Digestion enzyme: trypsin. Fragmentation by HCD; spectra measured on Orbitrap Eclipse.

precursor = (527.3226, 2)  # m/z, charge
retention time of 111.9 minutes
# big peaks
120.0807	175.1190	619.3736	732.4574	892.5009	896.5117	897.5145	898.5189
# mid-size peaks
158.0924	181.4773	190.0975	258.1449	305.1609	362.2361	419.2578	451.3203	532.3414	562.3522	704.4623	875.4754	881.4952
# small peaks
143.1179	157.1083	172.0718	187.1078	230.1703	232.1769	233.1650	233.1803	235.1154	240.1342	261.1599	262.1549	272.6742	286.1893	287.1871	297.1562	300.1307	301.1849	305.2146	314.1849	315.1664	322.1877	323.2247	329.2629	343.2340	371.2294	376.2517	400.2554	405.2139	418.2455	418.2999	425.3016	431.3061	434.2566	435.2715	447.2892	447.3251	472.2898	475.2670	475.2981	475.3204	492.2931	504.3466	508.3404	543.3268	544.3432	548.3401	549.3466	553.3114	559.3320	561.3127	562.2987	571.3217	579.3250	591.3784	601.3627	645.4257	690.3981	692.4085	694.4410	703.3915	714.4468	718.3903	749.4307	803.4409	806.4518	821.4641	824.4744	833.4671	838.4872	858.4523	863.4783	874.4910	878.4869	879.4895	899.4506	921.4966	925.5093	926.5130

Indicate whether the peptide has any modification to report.
Yes. Modification entry: a TMTpro tag on the N-terminus.

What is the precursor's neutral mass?
1052.631 Da, found by subtracting 1.00728 from the m/z and multiplying the difference by 2.

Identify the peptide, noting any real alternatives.
* [TMTpro]-GLSGLFR [0.99]

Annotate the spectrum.
175.1190 (y1); 322.1877 (y2); 435.2715 (y3); 492.2931 (y4); 579.3250 (y5); 692.4085 (y6); 362.2361 (b1); 475.3204 (b2); 562.3522 (b3); 619.3736 (b4); 732.4574 (b5); 157.1083 (y1-H2O); 158.0924 (y1-NH3); 305.1609 (y2-NH3); 418.2455 (y3-NH3); 475.2670 (y4-NH3); 561.3127 (y5-H2O); 562.2987 (y5-NH3); 544.3432 (b3-H2O); 601.3627 (b4-H2O); 714.4468 (b5-H2O); 447.3251 (a2); 591.3784 (a4); 704.4623 (a5); 240.1342 (internal-LSG-H2O); 258.1449 (internal-LSG); 371.2294 (internal-LSGL); 405.2139 (internal-SGLF); 120.0807 (imm(F)); 305.2146 (tag ion)

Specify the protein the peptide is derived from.
Tripartite motif-containing protein 46 (Trim46, Q7TNM2, Mus musculus), residues 143 to 149.

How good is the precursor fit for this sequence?
Computed m/z 527.3224, giving +0.3 ppm error.

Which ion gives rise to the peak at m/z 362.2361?
mz=362.2361; ion=b1; description=the first residue (G), charge 1+

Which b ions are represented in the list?
b1, b2, b3, b4 and b5.